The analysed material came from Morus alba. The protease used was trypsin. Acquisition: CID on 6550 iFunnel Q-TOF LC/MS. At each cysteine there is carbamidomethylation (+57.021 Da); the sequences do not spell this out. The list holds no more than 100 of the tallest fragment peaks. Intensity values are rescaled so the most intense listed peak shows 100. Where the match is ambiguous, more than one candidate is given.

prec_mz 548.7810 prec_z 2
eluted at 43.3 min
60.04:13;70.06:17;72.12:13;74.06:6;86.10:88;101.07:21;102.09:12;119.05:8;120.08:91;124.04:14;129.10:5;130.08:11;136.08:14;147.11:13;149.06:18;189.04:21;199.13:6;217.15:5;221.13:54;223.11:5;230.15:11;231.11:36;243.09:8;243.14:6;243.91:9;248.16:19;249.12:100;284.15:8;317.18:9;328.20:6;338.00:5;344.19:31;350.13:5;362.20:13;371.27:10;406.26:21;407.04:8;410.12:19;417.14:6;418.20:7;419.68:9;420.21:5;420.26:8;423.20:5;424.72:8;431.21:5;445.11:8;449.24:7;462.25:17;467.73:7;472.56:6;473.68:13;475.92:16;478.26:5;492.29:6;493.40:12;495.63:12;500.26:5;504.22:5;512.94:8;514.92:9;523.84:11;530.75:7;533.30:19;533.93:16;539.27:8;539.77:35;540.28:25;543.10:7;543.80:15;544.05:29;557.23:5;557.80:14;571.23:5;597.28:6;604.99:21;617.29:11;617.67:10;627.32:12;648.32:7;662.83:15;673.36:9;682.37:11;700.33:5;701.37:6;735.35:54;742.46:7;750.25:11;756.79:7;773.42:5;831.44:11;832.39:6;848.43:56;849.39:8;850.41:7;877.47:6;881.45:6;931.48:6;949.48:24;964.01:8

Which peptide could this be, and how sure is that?
FTLSGEVDTK
Assignment confidence: near certain

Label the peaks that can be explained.
* 249.12 = b2
* 120.08 = F immonium
* 86.10 = L/I immonium
* 848.43 = y8
* 221.13 = a2
* 735.35 = y7
* 231.11 = b2-H2O
* 539.77 = precursor-H2O^2+
* 344.19 = b3-H2O
* 949.48 = y9
* 248.16 = y2
* 462.25 = y4
* 147.11 = y1
* 362.20 = b3
* 60.04 = S immonium
* 230.15 = y2-H2O
* 130.08 = y1-NH3
* 617.29 = b6-H2O
* 849.39 = b8
* 424.72 = y8^2+
* 648.32 = y6
* 449.24 = b4
* 931.48 = y9-H2O
* 74.06 = T immonium
* 129.10 = y1-H2O